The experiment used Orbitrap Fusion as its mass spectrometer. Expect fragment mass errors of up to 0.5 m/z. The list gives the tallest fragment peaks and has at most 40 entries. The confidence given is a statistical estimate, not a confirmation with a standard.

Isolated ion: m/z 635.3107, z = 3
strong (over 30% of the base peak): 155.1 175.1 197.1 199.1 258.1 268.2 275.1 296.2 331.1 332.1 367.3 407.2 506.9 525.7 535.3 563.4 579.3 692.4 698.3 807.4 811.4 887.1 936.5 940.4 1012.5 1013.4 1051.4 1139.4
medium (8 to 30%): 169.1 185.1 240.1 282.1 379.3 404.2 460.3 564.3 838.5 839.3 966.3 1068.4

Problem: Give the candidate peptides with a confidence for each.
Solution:
1. MPTK[+8.0142]EDEEEDEPVVIK[+8.0142]	almost certain, 99%

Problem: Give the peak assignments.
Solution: 155.1 (y1+), 268.2 (y2+), 282.1 (y5++), 367.3 (y3+), 404.2 (y7++), 525.7 (y13+++), 563.4 (y5+), 564.3 (y5+ isotope), 692.4 (y6+), 807.4 (y7+), 838.5 (y14++), 887.1 (y15++), 936.5 (y8+)